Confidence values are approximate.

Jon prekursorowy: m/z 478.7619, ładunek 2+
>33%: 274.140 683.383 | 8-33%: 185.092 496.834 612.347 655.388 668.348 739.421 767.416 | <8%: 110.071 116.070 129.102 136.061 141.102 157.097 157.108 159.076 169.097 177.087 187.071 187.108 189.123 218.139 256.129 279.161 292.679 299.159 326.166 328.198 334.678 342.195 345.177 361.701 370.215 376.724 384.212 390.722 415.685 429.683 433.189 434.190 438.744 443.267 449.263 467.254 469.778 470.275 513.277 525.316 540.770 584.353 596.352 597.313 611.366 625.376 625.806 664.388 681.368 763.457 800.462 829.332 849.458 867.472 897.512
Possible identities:
1. SPRTAVAPSA [99%]
Error: +0.6 ppm | Matched intensity: 63% | Bond coverage: 6 of 9 | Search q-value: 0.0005 | Source protein: Serine/arginine repetitive matrix protein 2 (SRRM2, Q9UQ35) | Protein positions: 2272-2281 | Organism: Homo sapiens | Observed mass: 955.509 Da | Residues the ladder does not order: S1-P2, R3-A5
Peak labels:
| m/z | ion |
|---|---|
| 177.087 | y2 |
| 274.140 | y3 |
| 345.177 | y4 |
| 185.092 | b2 |
| 513.277 | b5 |
| 612.347 | b6 |
| 683.383 | b7 |
| 342.195 | b7(2+) |
| 390.722 | b8(2+) |
| 867.472 | b9 |
| 159.076 | y2-18 |
| 256.129 | y3-18 |
| 849.458 | b9-18 |
| 157.097 | a2 |
| 584.353 | a6 |
| 655.388 | a7 |
| 141.102 | internal AP-28 |
| 169.097 | internal AP |
| 525.316 | internal PRTAV |
| 596.352 | internal PRTAVA |

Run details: Sample from Homo sapiens. Recorded for this sample: extract: HLA-I bound peptides (immunoprecipitation). Which protease was used? None; the peptides were measured undigested. The mass spectrometer used was Orbitrap Fusion Lumos, with HCD as the fragmentation method.